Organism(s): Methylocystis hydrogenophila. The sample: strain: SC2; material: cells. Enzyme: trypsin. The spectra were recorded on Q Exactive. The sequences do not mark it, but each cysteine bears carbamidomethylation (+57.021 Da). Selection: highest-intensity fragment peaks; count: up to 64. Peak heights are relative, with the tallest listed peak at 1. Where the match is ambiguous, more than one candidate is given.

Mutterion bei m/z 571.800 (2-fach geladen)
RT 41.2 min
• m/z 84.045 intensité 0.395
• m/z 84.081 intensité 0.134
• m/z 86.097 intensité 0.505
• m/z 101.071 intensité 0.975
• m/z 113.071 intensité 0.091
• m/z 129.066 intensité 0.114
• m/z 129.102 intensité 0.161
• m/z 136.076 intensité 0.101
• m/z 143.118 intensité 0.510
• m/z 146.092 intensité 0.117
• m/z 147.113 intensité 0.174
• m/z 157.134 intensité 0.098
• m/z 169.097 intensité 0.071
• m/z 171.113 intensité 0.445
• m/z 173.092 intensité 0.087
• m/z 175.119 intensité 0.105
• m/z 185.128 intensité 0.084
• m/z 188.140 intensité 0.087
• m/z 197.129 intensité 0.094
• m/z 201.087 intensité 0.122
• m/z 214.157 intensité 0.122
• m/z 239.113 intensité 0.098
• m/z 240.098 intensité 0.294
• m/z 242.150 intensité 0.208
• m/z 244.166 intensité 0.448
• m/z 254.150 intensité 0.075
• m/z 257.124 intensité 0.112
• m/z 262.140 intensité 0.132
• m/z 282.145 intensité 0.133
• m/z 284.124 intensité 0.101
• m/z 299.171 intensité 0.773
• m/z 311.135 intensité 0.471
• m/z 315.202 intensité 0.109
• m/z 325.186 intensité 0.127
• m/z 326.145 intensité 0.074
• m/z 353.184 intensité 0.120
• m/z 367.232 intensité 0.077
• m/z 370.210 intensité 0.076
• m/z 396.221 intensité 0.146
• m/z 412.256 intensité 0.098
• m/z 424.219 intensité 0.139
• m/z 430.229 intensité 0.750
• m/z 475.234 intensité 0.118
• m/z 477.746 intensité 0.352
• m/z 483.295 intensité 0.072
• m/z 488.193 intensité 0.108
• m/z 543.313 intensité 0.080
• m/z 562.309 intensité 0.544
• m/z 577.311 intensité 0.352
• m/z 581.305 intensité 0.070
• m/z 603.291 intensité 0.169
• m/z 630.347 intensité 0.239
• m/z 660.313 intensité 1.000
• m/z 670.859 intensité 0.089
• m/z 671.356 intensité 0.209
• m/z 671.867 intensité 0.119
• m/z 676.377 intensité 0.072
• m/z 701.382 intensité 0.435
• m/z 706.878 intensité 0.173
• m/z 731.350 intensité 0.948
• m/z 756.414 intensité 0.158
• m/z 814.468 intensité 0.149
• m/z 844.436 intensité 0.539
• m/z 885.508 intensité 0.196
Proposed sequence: GLQLAGGACAPK, probability 0.99
Modifications: only the fixed ones
Elemental formula: C48H83N15O15S
From protein: Nif-specific regulatory protein (nifA, A0ABX6EJ09)
Residues: 2-13
Measured neutral mass: 1141.585 Da
Annotation: 147.113 [y1] | 244.166 [y2] | 315.202 [y3] | 475.234 [y4] | 603.291 [y6] | 660.313 [y7] | 731.350 [y8] | 844.436 [y9] | 171.113 [b2] | 299.171 [b3] | 412.256 [b4] | 483.295 [b5] | 129.102 [y1-H2O] | 282.145 [b3-NH3] | 143.118 [a2] | 242.150 [int LAG] | 370.210 [int QLAG] | 84.045 [immonium Q-NH3] | 84.081 [immonium K-NH3] | 86.097 [immonium L/I] | 101.071 [immonium Q]
Probable co-eluting peptide: QQALASLPADK, charge 2, m/z 571.31; its peaks: 257.124 [b2] | 262.140 [y2] | 430.229 [y4] | 543.313 [y5] | 630.347 [y6] | 701.382 [y7] | 814.468 [y8] | 885.508 [y9]